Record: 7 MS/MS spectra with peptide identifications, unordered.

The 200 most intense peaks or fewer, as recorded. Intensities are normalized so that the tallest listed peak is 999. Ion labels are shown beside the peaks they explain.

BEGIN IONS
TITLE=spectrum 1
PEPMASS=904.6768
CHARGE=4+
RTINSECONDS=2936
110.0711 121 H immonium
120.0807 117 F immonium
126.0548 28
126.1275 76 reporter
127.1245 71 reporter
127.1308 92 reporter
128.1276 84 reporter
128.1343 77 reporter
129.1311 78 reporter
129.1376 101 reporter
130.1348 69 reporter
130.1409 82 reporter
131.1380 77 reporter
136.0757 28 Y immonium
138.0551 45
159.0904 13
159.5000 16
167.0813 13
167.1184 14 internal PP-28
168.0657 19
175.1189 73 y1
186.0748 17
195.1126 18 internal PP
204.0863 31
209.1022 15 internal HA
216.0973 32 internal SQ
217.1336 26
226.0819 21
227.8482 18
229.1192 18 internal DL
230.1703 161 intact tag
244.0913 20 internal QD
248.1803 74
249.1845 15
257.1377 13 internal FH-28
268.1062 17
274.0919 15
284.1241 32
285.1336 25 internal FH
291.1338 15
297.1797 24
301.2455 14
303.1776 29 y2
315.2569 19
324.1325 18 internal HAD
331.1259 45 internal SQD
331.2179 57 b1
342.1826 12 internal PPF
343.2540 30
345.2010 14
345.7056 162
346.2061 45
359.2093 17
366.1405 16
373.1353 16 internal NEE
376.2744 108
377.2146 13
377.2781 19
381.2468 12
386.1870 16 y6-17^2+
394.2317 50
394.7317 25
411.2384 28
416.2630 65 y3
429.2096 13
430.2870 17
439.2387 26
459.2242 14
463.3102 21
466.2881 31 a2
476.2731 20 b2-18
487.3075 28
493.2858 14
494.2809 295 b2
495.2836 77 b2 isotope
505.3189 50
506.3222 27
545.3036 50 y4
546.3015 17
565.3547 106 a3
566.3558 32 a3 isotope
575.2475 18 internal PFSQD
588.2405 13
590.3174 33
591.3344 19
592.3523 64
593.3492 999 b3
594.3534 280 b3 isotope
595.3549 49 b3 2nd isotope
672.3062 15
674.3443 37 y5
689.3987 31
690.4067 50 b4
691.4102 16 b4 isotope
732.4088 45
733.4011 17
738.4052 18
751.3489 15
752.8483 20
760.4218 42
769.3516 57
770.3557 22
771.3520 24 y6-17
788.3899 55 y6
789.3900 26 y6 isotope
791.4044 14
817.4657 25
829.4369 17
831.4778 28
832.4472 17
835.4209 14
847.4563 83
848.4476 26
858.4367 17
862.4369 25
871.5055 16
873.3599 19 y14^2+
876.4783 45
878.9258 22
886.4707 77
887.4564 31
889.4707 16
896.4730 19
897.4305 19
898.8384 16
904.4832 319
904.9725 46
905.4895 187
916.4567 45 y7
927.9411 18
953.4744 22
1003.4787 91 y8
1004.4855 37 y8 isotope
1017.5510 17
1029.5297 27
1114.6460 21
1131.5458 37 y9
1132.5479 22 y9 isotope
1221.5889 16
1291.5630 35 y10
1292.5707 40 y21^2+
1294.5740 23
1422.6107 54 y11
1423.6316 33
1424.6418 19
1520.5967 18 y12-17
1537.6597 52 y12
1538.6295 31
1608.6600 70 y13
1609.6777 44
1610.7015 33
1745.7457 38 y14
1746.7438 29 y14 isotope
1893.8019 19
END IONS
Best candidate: (+229.16)-TYVPPPFSQDLFTFHADMC(+57.02)QSQNEELQR picked at isotope +1
Match probability: 98%
Also possible: n/a
Molecular formula: C157[13C]4H237N40[15N]O50S2 | Source protein: Afamin (AFM, P43652) | Position in protein: 518-545

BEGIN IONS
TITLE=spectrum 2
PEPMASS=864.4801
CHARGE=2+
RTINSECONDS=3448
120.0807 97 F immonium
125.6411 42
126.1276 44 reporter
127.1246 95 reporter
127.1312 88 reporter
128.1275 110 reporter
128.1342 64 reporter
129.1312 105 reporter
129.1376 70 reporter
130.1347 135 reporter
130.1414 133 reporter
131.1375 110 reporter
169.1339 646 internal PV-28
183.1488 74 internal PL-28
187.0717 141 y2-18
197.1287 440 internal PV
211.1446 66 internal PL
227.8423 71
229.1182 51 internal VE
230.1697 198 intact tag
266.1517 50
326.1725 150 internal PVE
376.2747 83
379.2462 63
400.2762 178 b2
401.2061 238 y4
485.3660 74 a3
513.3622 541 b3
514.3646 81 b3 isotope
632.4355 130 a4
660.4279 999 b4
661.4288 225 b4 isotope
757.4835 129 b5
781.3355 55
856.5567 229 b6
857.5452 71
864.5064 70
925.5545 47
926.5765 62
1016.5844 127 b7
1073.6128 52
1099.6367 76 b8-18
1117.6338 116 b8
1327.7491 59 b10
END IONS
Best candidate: (+229.16)-GLLFPVC(+57.02)TPLPVEG
Match probability: 99%
Also possible: n/a
Molecular formula: C78[13C]4H131N16[15N]O21S | Source protein: Dickkopf-related protein 3 (DKK3, Q9UBP4) | Position in protein: 225-238

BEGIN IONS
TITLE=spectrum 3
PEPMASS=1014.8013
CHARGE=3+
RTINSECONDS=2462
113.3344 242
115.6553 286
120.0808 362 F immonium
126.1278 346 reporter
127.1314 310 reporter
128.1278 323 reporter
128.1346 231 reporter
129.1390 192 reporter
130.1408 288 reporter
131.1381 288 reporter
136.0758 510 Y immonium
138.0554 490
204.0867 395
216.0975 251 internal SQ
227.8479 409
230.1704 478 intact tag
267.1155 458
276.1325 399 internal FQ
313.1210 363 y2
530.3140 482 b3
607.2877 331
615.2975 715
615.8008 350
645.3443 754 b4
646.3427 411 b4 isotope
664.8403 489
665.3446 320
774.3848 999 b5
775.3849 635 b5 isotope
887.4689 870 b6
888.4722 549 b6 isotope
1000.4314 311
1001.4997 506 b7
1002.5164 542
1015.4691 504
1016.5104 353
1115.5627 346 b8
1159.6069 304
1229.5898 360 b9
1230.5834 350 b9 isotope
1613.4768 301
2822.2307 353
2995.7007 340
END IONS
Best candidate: (+229.16)-NSVDELNNNVEAVSQTSSSSFQYMY
Match probability: 90%
Also possible: n/a
Molecular formula: C126[13C]4H197N32[15N]O49S | Source protein: Fibrinogen beta chain (FGB, P02675) | Position in protein: 125-149

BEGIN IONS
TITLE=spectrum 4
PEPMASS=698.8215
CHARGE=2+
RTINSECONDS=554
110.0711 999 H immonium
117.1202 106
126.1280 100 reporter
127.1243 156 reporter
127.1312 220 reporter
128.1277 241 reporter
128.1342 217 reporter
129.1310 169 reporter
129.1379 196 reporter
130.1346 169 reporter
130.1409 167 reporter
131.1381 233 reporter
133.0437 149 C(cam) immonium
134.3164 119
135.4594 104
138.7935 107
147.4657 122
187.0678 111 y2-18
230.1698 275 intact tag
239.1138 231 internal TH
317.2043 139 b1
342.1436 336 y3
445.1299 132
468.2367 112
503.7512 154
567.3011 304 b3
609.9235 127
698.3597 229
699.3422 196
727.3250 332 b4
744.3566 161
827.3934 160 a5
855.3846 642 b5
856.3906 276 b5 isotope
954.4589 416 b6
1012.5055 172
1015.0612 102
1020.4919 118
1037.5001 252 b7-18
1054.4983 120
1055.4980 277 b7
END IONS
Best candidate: (+229.16)-SYSC(+57.02)QVTHEG
Match probability: 99%
Also possible: n/a
Molecular formula: C55[13C]4H90N15[15N]O21S

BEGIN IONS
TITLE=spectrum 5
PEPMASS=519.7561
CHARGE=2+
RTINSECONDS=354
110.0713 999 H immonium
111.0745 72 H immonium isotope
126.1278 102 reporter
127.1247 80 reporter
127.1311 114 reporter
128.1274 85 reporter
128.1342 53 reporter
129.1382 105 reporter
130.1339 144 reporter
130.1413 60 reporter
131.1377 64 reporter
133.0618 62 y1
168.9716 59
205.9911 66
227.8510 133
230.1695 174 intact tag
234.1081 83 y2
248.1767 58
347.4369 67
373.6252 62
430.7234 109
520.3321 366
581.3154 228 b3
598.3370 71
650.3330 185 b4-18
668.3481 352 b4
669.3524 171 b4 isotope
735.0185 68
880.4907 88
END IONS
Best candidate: (+229.16)-SYTSHTN
Match probability: 95%
Also possible: n/a
Molecular formula: C41[13C]4H68N11[15N]O16 | Source protein: Complement component C7 (C7, P10643) | Position in protein: 234-240

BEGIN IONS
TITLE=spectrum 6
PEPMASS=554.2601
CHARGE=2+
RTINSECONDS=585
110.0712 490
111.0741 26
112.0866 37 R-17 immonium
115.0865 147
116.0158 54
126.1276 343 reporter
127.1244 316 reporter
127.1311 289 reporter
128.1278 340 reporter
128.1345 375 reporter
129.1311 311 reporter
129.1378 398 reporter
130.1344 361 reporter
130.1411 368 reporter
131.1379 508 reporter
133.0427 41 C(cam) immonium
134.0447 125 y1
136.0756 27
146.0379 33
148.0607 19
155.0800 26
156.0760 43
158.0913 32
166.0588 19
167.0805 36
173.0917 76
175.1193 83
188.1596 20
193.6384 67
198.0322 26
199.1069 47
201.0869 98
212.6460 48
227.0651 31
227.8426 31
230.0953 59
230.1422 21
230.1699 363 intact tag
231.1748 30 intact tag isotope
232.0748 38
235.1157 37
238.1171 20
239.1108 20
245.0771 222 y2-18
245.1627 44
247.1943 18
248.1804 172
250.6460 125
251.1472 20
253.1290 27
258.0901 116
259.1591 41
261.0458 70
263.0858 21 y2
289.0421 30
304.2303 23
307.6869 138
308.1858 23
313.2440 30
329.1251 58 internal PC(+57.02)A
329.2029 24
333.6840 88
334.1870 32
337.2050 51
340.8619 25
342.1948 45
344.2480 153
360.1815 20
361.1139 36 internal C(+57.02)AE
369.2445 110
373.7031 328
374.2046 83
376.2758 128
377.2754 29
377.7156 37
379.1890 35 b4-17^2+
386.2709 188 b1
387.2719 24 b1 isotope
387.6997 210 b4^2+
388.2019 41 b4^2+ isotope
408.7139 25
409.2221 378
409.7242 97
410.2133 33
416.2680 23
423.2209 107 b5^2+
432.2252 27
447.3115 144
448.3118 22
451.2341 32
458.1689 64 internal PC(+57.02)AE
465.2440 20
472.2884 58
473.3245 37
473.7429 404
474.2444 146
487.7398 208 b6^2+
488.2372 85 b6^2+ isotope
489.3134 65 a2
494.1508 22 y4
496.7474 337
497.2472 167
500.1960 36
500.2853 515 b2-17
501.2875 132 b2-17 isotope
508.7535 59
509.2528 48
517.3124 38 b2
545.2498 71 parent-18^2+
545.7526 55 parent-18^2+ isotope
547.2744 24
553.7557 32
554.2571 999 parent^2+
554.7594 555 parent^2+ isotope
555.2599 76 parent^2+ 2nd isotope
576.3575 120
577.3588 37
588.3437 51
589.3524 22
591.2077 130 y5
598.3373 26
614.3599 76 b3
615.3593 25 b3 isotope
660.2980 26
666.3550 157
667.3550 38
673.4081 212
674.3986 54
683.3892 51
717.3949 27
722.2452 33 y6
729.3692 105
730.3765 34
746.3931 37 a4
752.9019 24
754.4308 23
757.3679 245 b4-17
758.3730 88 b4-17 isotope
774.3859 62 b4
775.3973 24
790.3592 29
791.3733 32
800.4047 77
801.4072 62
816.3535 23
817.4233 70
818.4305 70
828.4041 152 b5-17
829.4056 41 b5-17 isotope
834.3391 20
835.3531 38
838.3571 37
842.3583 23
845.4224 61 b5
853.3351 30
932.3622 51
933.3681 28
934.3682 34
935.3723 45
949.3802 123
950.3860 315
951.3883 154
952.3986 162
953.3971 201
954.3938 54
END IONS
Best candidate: (+229.16)-RMPC(+57.02)AED
Match probability: 98%
Also possible: n/a
Molecular formula: C41[13C]4H75N12[15N]O15S2 | Source protein: Albumin (ALB, P02768) | Position in protein: 469-475

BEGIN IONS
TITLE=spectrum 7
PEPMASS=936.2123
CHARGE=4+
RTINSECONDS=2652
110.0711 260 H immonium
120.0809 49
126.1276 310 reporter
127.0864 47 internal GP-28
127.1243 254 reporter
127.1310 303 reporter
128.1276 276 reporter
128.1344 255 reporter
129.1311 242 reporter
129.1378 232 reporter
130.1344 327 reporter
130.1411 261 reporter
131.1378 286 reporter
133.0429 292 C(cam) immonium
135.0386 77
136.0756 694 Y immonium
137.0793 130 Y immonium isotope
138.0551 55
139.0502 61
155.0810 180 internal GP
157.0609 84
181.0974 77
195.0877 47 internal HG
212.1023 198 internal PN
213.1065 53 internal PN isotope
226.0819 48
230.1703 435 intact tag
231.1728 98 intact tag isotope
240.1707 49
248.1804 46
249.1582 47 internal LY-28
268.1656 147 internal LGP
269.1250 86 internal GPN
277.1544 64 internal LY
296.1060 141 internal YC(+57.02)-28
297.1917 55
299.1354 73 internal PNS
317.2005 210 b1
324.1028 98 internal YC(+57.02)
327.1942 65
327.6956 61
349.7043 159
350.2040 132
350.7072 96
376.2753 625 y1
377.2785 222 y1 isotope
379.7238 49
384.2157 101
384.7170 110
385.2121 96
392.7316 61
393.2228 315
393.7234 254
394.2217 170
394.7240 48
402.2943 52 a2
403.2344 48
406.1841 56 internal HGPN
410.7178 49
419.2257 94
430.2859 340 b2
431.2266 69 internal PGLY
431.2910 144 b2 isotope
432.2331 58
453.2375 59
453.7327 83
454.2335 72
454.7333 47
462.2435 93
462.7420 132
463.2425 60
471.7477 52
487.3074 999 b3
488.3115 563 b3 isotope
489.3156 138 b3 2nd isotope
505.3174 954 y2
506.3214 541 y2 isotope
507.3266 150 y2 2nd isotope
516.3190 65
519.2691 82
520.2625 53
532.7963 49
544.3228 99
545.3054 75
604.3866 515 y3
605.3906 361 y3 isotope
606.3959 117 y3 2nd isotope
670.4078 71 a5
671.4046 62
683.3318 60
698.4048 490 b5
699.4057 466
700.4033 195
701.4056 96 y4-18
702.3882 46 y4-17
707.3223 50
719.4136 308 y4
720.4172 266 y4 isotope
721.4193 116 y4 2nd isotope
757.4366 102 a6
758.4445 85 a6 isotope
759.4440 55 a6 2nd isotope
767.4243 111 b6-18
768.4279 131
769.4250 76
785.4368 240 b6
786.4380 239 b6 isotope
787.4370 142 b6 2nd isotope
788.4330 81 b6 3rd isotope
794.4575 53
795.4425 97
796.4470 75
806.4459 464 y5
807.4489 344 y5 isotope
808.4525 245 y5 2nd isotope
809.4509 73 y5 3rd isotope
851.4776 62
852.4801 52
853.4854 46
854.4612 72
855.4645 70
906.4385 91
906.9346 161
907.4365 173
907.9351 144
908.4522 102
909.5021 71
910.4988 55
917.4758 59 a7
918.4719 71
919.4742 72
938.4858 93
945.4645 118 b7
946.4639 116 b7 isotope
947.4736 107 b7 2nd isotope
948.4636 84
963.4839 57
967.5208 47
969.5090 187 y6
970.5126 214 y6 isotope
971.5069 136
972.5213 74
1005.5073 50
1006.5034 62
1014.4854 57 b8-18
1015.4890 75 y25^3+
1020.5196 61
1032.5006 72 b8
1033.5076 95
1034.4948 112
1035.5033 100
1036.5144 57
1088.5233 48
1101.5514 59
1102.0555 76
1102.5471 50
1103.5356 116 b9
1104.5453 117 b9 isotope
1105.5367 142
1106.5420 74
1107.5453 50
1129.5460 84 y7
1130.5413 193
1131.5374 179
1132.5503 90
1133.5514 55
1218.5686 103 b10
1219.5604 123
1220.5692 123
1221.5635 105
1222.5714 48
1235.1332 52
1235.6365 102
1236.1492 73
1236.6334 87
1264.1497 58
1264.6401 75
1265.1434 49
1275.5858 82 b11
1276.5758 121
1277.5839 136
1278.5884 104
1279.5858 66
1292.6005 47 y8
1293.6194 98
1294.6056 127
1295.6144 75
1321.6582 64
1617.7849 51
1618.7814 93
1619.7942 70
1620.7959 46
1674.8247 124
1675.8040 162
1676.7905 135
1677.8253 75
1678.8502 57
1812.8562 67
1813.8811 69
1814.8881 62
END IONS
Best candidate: (+229.16)-SLGPNSC(+57.02)SAN(+0.98)GPGLYLIHGPNLYC(+57.02)YSDVEK(+229.16)
Match probability: 95%
Also possible: n/a
Molecular formula: C159[13C]8H255N39[15N]2O52S2 | Source protein: Hemopexin (HPX, P02790) | Position in protein: 412-441

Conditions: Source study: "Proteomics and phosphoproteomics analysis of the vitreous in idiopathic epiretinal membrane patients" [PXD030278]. Species of origin: Homo sapiens. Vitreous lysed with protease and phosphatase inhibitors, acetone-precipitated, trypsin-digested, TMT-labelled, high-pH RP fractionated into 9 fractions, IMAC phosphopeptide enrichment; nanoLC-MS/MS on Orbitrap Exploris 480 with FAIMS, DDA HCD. Conditions of this sample: material: vitreous humor. Digested with trypsin. Instrument and fragmentation method: Orbitrap Exploris 480, HCD.